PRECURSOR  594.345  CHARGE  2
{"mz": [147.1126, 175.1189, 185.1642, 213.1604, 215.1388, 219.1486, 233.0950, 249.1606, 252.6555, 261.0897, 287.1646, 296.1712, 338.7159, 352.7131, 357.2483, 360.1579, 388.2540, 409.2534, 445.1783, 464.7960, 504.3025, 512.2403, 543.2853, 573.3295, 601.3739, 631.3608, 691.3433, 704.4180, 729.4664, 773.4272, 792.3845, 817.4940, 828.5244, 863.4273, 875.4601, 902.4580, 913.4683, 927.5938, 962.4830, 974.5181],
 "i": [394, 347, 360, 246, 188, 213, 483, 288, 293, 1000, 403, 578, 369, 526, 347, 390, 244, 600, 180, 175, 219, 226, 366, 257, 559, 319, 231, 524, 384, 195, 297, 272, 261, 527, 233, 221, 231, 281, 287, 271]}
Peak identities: y1 147.11; y3 357.25; y5 601.37; y6 729.47; y7 828.52; y8 927.59; b2 261.09; b3 360.16; a2 233.10
Ranked matches:
1) MEVVKPFPLK, probability 99%
Modified residues: none
Calculated monoisotopic mass: 1186.6784 Da
Share of listed intensity explained: 30%
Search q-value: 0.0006
Neutral mass: 1186.675 Da

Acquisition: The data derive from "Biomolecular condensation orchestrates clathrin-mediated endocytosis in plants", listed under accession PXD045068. Taxon: Arabidopsis thaliana. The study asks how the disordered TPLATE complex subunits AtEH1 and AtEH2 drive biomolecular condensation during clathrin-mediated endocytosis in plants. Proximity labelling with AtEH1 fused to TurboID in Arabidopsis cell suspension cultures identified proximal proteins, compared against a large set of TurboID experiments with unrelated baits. Experimental condition: strain: PSB-D; material: cell suspension culture. The protein sample was treated with trypsin for digestion. What were the spectra measured on? Q Exactive.